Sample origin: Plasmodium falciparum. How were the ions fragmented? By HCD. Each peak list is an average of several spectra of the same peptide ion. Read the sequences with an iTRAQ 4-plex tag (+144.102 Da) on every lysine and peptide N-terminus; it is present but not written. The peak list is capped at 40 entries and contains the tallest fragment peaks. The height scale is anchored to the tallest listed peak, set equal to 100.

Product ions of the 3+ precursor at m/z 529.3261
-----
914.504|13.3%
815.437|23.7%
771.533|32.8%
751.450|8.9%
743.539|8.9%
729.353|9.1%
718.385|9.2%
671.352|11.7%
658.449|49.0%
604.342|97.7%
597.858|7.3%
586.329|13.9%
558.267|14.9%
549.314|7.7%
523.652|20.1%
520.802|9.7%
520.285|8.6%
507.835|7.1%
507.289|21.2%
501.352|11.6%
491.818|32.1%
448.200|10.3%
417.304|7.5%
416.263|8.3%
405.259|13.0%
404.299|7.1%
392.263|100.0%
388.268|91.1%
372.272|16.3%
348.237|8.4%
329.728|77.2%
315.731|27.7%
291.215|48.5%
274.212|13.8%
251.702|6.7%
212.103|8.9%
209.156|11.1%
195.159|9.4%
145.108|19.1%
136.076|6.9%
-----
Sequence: KIQLPNPDTK [0.99]
Modified residues: only the fixed ones | Cleavages seen: 8 of 9 | Order not shown by the fragments: I2-Q3
Peaks accounted for: y1 291.215; y2 392.263; y3 507.289; y4 604.342; y5 718.385; y6 815.437; b1 417.304; b1(2+) 209.156; b3 658.449; b3(2+) 329.728; b4 771.533; b6(2+) 491.818; b8(2+) 597.858; y4-H2O 586.329; y8-NH3(2+) 520.285; a4 743.539; prec-NH3(3+) 523.652; PN internal 212.103; intact tag 145.108